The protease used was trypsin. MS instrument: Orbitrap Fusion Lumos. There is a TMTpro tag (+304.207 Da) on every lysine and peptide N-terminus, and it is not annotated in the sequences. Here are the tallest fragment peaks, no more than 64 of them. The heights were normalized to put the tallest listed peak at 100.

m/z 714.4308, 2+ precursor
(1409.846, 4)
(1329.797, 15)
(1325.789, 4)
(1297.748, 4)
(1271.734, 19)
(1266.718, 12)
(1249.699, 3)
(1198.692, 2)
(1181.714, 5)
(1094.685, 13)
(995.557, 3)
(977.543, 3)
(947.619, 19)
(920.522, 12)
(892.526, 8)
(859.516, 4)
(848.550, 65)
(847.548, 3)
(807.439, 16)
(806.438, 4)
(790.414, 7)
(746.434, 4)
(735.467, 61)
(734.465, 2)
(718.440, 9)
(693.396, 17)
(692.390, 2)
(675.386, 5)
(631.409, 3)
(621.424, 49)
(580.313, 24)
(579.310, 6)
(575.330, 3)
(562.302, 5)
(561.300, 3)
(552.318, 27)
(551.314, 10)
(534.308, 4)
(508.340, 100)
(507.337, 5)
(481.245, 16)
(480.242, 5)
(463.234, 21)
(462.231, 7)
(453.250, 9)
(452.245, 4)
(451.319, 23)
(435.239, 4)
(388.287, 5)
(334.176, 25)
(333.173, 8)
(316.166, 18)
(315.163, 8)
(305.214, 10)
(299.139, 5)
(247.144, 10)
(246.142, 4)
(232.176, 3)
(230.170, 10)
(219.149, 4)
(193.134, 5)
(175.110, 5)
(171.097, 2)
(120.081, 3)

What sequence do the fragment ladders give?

A precursor at m/z 714.4308 with charge 2+ means a neutral mass of 1426.847 Da.

y-ion ladder, read starting at the C-terminus, from H2O plus a proton (19.018):
y1 451.319: +432.301 = K(+304.21)
y2 508.340: +57.021 = G
y3 621.424: +113.084 = L/I
Spacing between the final y ion and MH+: 806.43 = an unread stretch

Starting from a proton (1.007), the b series reads from the N-terminus:
b1 452.245: +451.238 = M(+15.99) with the terminal +304.21
b2 551.314: +99.069 = V
b4 807.439: +256.125 = a gap consistent with Q + Q
b5 920.522: +113.083 = L/I
b6 977.543: +57.021 = G
Taking water and the last b ion from MH+ leaves 432.30 = K(+304.21)

These singly charged ions give only part of the sequence: M(+15.99)V{256.125}LGK. Each L may be isoleucine.

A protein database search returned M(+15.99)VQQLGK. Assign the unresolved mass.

256.125 = QQ (calculated 256.117)
Its calculated mass is 1426.846 Da, and the precursor gives 1426.847.

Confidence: 95%
Ion assignments: 508.340 [y2], 621.424 [y3], 451.319 [y1], 807.439 [b4], 920.522 [b5], 551.314 [b2], 305.214 [whole tag], 892.526 [a5], 790.414 [b4-NH3], 452.245 [b1], 977.543 [b6]